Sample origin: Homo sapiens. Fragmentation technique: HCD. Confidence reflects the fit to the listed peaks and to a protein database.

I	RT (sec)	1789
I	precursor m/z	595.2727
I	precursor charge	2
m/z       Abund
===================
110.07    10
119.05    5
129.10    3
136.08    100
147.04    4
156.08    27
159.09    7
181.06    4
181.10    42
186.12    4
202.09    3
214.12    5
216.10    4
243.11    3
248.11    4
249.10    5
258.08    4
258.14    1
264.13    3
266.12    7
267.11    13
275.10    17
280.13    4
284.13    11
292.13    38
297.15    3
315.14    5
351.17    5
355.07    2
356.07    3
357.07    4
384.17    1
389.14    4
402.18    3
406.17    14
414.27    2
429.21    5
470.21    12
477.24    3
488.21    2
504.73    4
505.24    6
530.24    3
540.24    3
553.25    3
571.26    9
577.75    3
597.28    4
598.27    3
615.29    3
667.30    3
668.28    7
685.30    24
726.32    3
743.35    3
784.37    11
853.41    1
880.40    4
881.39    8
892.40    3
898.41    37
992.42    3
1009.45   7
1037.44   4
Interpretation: YQNVNTWQH
P(correct): 99%
Calculated monoisotopic mass: 1188.5312 Da | Precursor mass error: -0.3 ppm | Matched intensity: 76% | Backbone bonds with an ion: 7 of 8 | Species: Homo sapiens | Measured neutral mass: 1188.531 Da
Fragment assignments: 110.07 = immonium H, 136.08 = immonium Y, 156.08 = y1, 159.09 = immonium W, 186.12 = int. NV-CO, 214.12 = int. NV, 216.10 = int. NT, 243.11 = int. QN, 264.13 = a2, 266.12 = y2-H2O, 267.11 = y2-NH3, 275.10 = b2-NH3, 284.13 = y2, 292.13 = b2, 315.14 = int. WQ, 384.17 = int. NTW-H2O, 389.14 = b3-NH3, 402.18 = int. NTW, 406.17 = b3, 429.21 = int. NVNT, 470.21 = y3, 477.24 = a4, 488.21 = b4-NH3, 504.73 = y8-H2O++, 505.24 = b4, 530.24 = int. NTWQ, 553.25 = y4-H2O, 571.26 = y4, 667.30 = y5-H2O, 668.28 = y5-NH3, 685.30 = y5, 784.37 = y6, 880.40 = y7-H2O, 881.39 = y7-NH3, 898.41 = y7, 1009.45 = y8-NH3